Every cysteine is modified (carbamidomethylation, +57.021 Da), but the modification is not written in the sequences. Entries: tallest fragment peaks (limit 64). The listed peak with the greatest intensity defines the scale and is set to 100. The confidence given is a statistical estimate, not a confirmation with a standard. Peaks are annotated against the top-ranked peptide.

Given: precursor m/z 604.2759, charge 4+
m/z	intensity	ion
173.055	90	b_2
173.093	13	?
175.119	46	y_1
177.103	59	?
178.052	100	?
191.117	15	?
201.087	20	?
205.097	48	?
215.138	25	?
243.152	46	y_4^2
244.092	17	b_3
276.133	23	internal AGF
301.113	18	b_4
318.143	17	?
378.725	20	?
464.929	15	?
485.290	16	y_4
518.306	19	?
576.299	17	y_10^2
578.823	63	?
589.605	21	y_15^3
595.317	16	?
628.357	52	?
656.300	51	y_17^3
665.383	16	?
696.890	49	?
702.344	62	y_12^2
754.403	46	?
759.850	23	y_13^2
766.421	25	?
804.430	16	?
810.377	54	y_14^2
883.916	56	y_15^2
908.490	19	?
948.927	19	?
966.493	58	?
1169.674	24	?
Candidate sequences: {"DGAGFAEFTDHDYAAFVDGRPR": "very strong"}
Molecular formula: C107H148N30O35; Calculated mass: 2413.0723 Da; Error: +0.9 ppm; Explained intensity: 42%; Cleavages seen: 11 of 21; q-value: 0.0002; From protein: Beta-phosphoglucomutase (RAM_15150, A0A9R0U8D6); Protein positions: 42-63; Taxon: Amycolatopsis mediterranei; Measured neutral mass: 2413.074 Da; Order not shown by the fragments: D1-G2, A6-E7, H11-D12, Y13-D18, G19-P21

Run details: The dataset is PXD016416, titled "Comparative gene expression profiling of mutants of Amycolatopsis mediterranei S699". Species sampled: Amycolatopsis mediterranei S699. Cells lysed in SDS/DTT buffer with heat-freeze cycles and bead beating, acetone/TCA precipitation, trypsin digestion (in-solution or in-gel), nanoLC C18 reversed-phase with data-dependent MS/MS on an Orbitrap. The sample: material: cells. The proteins had been digested by trypsin. Instrument of acquisition: Q Exactive.